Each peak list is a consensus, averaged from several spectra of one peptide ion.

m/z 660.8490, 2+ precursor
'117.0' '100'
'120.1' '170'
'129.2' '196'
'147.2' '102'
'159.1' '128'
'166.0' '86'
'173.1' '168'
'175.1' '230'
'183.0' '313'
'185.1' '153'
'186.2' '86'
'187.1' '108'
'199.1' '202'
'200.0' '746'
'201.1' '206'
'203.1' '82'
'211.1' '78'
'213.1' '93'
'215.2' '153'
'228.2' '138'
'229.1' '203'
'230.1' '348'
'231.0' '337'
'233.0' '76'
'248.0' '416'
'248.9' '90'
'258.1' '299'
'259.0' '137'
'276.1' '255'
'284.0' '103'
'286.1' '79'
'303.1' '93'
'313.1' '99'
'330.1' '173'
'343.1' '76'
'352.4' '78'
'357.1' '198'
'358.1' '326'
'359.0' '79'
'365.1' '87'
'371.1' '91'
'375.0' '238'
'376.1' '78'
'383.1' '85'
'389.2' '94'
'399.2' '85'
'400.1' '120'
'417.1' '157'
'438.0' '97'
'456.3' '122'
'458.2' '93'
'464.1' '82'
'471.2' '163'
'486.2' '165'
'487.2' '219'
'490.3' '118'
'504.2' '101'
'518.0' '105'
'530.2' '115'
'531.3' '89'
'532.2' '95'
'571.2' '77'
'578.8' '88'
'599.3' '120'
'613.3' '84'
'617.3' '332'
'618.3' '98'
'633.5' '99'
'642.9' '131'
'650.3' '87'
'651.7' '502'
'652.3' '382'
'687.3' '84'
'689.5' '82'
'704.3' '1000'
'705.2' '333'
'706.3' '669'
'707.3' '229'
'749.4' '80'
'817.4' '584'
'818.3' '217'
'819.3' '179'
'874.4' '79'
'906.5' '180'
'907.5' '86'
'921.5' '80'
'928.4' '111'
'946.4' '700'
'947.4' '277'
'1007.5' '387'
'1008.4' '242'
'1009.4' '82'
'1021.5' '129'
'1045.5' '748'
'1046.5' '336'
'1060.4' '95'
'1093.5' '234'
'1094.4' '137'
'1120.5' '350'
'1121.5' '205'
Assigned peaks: 175.1 [y1], 303.1 [y2], 417.1 [y3], 530.2 [y4], 617.3 [y5], 704.3 [y6], 817.4 [y7], 946.4 [y8], 1045.5 [y9], 276.1 [b2], 375.0 [b3], 504.2 [b4], 286.1 [y2-NH3], 399.2 [y3-H2O], 928.4 [y8-H2O], 258.1 [b2-H2O], 357.1 [b3-H2O], 358.1 [b3-NH3], 486.2 [b4-H2O], 487.2 [b4-NH3], 248.0 [a2], 400.1 [y3-NH3 or y7-H2O^2], 599.3 [b5-H2O or y5-H2O], 687.3 [b6-NH3 or y6-NH3], 651.7 [prec-H2O^2], 120.1 [F immonium], 359.0 [b3-NH3+i], 376.1 [b3+i], 618.3 [y5+i], 705.2 [y6+i], 818.3 [y7+i], 947.4 [y8+i], 1046.5 [y9+i]
First choice: QFVEISSINQR
Chance of being right: 0.99
Modified residues: none; Share of listed intensity explained: 45%; Bond coverage: 9 of 10; Residues whose order the peaks leave open: Q1-F2

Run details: Source species: Zea mays. The peptide ions were fragmented by HCD. The fragment scans are low resolution (about ±0.5 m/z).